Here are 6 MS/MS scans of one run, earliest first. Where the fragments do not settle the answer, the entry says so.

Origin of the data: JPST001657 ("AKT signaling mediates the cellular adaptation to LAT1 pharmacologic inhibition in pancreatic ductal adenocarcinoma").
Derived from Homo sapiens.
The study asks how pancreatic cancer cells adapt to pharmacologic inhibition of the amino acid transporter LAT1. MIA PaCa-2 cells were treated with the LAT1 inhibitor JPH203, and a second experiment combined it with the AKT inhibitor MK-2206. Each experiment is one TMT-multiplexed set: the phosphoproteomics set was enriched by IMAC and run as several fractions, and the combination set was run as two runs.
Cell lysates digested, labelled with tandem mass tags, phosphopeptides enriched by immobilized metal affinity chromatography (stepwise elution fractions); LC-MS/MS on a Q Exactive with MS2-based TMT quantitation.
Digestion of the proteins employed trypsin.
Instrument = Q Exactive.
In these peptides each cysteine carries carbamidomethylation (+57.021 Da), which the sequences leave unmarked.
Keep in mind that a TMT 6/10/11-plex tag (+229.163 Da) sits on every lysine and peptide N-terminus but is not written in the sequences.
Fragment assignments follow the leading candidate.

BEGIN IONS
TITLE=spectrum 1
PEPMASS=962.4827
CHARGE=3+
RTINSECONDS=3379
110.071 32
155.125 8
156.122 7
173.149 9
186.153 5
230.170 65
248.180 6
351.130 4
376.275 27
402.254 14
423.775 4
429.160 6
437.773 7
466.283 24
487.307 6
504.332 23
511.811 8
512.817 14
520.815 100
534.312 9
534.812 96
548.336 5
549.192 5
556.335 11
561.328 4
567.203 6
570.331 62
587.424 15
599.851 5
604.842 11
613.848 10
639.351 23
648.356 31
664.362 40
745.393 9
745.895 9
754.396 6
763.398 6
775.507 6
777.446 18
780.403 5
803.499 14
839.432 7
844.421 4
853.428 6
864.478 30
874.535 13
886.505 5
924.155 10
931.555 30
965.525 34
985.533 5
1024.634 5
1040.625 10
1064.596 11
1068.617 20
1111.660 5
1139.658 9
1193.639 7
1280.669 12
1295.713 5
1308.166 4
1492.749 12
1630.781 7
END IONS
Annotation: 376.28 is y1 +K, 504.33 is y2 +Q, 664.36 is y3 +C, 777.45 is y4 +L, 864.48 is y5 +S, 965.53 is y6 +T, 1064.60 is y7 +V, 1193.64 is y8 +E, 1280.67 is y9 +S, 1492.75 is y11 +PD, 587.42 is b1 +K, 803.50 is b3 +SE, 402.25 is b3^2, 874.54 is b4 +A, 437.77 is b4^2, 931.56 is b5 +G, 466.28 is b5^2, 1068.62 is b6 +H, 534.81 is b6^2, 1139.66 is b7 +A, 570.33 is b7^2, 613.85 is b8^2 +S, 487.31 is y2-NH3, 561.33 is b7-H2O^2, 604.84 is b8-H2O^2, 1295.71 is b9-H3PO4, 648.36 is b9-H3PO4^2, 754.40 is b11-H3PO4^2, 775.51 is a3, 1040.63 is a6, 1111.66 is a7, 429.16 is internal-PDSE, 110.07 is immonium H, 230.17 is cleaved tag
Candidate sequences: {"KSEAGHASS[+79.9663]PDSEVTSLCQK": "good, 90%", "KSEAGHAS[+79.9663]SPDSEVTSLCQK": "speculative, 5%"}
Molecular formula: C109[13C]12H201N29[15N]3O44PS
Mass error: +0.6 ppm
Taxon: Homo sapiens

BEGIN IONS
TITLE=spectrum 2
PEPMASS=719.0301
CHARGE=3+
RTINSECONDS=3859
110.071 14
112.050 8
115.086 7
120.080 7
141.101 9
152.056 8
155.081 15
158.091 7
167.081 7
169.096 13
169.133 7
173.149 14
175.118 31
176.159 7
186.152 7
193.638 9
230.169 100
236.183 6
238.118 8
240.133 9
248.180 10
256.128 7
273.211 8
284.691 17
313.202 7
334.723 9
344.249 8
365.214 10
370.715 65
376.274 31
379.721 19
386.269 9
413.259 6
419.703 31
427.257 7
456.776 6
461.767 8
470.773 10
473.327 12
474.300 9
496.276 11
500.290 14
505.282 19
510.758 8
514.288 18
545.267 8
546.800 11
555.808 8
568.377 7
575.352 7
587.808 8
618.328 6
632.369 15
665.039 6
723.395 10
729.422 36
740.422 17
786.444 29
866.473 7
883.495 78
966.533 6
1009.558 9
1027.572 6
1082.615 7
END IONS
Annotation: 175.12 is y1 +R, 474.30 is y4 +LSV, 575.35 is y5 +T, 632.37 is y6 +G, 729.42 is y7 +P, 365.21 is y7^2, 786.44 is y8 +G, 883.50 is y9 +P, 386.27 is b1 +R, 193.64 is b1^2, 419.70 is b5^2, 158.09 is y1-NH3, 866.47 is y9-NH3, 966.53 is y10-CH4SO, 568.38 is b3-H3PO4, 284.69 is b3-H3PO4^2, 313.20 is b4-H3PO4^2, 740.42 is b5-H3PO4, 370.72 is b5-H3PO4^2, 427.26 is b6-H3PO4^2, 470.77 is b7-H3PO4^2, 510.76 is b7-H2O^2, 1027.57 is b8-H3PO4, 514.29 is b8-H3PO4^2, 587.81 is b9-H3PO4^2, 155.08 is internal-PG, 238.12 is internal-PGT-H2O, 256.13 is internal-PGT, 230.17 is cleaved tag
Candidate sequences: {"RLS[+79.9663]GDLSSM[+15.9949]PGPGTLSVR": "firm, 99%"}
Molecular formula: C84[13C]4H153N25[15N]O32PS
Mass error: -1.0 ppm
Taxon: Homo sapiens

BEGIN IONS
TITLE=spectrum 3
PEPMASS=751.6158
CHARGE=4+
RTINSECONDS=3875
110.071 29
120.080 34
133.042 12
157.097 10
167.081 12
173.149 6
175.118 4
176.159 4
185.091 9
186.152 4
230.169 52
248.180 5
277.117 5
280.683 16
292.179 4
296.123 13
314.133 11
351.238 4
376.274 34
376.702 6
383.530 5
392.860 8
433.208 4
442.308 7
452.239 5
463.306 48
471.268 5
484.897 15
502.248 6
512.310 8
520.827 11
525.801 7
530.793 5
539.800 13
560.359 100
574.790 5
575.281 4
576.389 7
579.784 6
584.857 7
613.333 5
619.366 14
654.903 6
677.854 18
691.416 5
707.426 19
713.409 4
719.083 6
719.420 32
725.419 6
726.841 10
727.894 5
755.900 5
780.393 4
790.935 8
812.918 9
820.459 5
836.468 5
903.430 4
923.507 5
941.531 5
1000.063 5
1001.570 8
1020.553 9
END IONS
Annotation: 376.27 is y1 +K, 463.31 is y2 +S, 560.36 is y3 +P, 280.68 is y3^2, 707.43 is y4 +F, 836.47 is y5 +E, 923.51 is y6 +S, 1020.55 is y7 +P, 780.39 is b5, 392.86 is b9^3, 726.84 is b11^2 +FE, 484.90 is b11^3, 512.31 is b3-H3PO4, 292.18 is b4-H3PO4^2, 941.53 is b8-H3PO4, 471.27 is b8-H3PO4^2, 539.80 is b9-H3PO4^2, 579.78 is b9-H2O^2, 613.33 is b10-H3PO4^2, 677.85 is b11-H3PO4^2, 755.90 is b13-H3PO4^2, 812.92 is b14-H3PO4^2, 903.43 is b15-H2O^2, 157.10 is internal-VG, 167.08 is internal-PS-H2O, 185.09 is internal-PS, 277.12 is internal-FE, 296.12 is internal-PSE-H2O, 314.13 is internal-PSE, 433.21 is internal-FEVG, 110.07 is immonium H, 120.08 is immonium F, 133.04 is immonium C(cam), 230.17 is cleaved tag
Candidate sequences: {"RGS[+79.9663]AVATSHFEVGNTCPSEFPSK": "good, 85%", "RGSAVATS[+79.9663]HFEVGNTCPSEFPSK": "speculative, 5%", "RGSAVAT[+79.9663]SHFEVGNTCPSEFPSK": "speculative, 5%"}
Molecular formula: C121[13C]8H202N33[15N]2O43PS
Mass error: -0.7 ppm
Taxon: Homo sapiens

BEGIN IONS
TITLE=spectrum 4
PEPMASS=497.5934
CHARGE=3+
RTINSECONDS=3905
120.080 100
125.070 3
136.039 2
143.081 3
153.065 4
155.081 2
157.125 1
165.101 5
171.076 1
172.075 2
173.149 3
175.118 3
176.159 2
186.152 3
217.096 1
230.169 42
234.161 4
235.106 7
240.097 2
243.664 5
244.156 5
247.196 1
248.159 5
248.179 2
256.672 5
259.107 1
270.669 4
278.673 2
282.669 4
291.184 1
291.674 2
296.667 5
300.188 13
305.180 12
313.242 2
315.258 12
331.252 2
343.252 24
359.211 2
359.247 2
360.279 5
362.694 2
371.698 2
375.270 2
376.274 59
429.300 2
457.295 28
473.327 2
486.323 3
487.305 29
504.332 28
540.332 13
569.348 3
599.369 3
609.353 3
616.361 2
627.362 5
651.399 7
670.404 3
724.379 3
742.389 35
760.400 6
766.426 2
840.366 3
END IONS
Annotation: 376.27 is y1 +K, 504.33 is y2 +Q, 651.40 is y3 +F, 766.43 is y4 +D, 343.25 is b1 +L, 457.30 is b2 +N, 840.37 is b5 +T[+79.9663]SD, 359.25 is y1-NH3, 486.32 is y2-H2O, 487.31 is y2-NH3, 244.16 is y2-NH3^2, 540.33 is b3-H3PO4, 627.36 is b4-H3PO4, 742.39 is b5-H3PO4, 315.26 is a1, 429.30 is a2, 120.08 is immonium F, 230.17 is cleaved tag
Candidate sequences: {"LNT[+79.9663]SDFQK": "good, 95%"}
Molecular formula: C57[13C]8H106N13[15N]2O22P
Mass error: +0.0 ppm
Taxon: Homo sapiens

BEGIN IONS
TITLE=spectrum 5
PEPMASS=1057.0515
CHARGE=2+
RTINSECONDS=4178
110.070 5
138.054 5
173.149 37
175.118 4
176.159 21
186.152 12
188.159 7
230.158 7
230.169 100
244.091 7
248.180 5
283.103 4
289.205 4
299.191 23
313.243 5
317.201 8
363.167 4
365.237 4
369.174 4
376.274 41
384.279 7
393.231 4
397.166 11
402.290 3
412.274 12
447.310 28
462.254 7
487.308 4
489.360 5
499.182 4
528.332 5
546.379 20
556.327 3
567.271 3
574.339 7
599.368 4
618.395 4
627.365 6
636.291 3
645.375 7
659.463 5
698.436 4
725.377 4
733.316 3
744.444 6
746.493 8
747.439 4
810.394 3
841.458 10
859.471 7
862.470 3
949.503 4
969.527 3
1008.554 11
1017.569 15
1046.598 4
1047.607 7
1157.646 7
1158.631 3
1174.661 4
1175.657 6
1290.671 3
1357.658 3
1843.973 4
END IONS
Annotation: 376.27 is y1 +K, 447.31 is y2 +A, 546.38 is y3 +V, 659.46 is y4 +I, 746.49 is y5 +S, 1046.60 is y8 +GNE, 1174.66 is y9 +Q, 397.17 is b1 +S[+79.9663], 567.27 is b3 +IG, 412.27 is b2-H3PO4, 556.33 is b4-H3PO4, 636.29 is b4-H2O, 627.37 is b5-H3PO4, 841.46 is b7-H3PO4, 369.17 is a1, 230.17 is cleaved tag
Candidate sequences: {"S[+79.9663]IGSAVDQGNESIVAK": "good, 95%"}
Molecular formula: C81[13C]8H152N21[15N]2O33P
Mass error: +0.7 ppm
Taxon: Homo sapiens

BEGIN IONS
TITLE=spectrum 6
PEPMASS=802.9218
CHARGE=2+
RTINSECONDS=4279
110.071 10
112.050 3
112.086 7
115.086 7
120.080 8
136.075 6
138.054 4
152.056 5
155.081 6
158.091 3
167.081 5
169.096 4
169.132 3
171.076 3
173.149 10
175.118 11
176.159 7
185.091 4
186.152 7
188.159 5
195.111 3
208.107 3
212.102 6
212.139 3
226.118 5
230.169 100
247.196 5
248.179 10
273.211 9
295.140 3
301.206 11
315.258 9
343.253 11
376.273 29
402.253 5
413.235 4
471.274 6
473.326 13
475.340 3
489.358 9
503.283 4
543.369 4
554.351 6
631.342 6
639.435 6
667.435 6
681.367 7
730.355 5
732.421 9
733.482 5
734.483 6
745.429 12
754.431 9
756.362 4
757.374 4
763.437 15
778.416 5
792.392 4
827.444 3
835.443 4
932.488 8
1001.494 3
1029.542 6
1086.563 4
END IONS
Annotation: 376.27 is y1 +K, 489.36 is y2 +L, 733.48 is y4 +ML, 301.21 is b1 +A, 402.25 is b2 +T, 471.27 is b3-H3PO4, 273.21 is a1, 230.17 is cleaved tag
Candidate sequences: {"ATS[+79.9663]TSDMLLK": "tentative, 45%", "ATSTS[+79.9663]DMLLK": "speculative, 30%", "ATST[+79.9663]SDMLLK": "speculative, 10%"}
Taxon: Homo sapiens